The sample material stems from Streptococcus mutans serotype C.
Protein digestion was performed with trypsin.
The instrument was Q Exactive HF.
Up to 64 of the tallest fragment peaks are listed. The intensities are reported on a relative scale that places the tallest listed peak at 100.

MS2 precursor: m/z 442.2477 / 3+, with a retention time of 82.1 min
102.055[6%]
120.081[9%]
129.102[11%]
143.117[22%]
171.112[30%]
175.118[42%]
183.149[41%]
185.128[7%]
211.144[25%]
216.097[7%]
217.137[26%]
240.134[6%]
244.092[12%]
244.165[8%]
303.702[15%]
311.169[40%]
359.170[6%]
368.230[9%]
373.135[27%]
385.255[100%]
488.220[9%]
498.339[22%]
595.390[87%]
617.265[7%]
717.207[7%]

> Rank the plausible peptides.
MINEELPLPLR
Confidence: 99%

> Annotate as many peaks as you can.
- E immonium, 102.055
- y(1), 175.118
- int. LP-CO, 183.149
- int. LP, 211.144
- int. NE-CO, 216.097
- a(2), 217.137
- int. NE, 244.092
- b(3), 359.170
- y(3)-NH3, 368.230
- int. NEE, 373.135
- y(3), 385.255
- b(4), 488.220
- y(4), 498.339
- y(5), 595.390
- b(5), 617.265

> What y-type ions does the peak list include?
y1, y3, y4 and y5.

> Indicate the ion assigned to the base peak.
The identity of the m/z 385.255 peak is y(3): the last 3 residues (PLR), charge 1+.